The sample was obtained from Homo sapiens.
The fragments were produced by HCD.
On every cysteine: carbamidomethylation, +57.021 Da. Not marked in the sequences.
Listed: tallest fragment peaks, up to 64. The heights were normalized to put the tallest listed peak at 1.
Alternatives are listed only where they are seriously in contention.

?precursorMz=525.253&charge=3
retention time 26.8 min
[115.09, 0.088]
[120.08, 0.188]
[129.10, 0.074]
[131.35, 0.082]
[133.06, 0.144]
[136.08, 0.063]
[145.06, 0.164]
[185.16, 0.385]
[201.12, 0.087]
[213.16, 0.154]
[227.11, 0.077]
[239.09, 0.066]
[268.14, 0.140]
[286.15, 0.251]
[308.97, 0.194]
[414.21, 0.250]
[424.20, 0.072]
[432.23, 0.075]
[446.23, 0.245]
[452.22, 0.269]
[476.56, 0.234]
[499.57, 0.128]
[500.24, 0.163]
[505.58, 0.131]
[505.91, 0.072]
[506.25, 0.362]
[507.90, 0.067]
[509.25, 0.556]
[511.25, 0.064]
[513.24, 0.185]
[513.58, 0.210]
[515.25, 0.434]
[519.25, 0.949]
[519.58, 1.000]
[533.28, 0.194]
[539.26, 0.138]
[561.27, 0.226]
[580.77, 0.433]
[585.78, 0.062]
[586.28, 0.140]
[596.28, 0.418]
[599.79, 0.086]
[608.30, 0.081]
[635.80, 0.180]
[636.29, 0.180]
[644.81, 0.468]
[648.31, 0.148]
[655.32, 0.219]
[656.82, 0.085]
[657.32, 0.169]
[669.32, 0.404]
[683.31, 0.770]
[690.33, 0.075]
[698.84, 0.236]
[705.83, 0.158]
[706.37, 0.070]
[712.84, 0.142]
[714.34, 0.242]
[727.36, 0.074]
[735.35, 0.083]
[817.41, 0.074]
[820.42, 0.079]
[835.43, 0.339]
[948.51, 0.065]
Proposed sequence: [Acetyl]-SRQFSSRSGYRSGG
Est. probability: 99%
Modified residues: acetylation on the N-terminus | Elemental formula: C64H100N24O23 | Protein match: Keratin, type II cytoskeletal 1 (KRT1, P04264) | Location: 2-15 | Species: Homo sapiens | Stretches of unproven order: S1-R2, R11-S12
Marked peaks:
ion	m/z
y2	133.06
y5	539.26
y6	596.28
y7	683.31
y11++	580.77
y12++	644.81
b2	286.15
b3	414.21
b4	561.27
b5	648.31
b6	735.35
b7++	446.23
b10++	599.79
y12-H2O++	635.80
y12-NH3++	636.29
y13-NH3++	714.34
b2-H2O	268.14
b9-H2O++	509.25
b11-NH3++	669.32
b12-NH3++	712.84
a4	533.28
p-H2O+++	519.25
p-NH3+++	519.58
internal SG	145.06
imm F	120.08
imm Y	136.08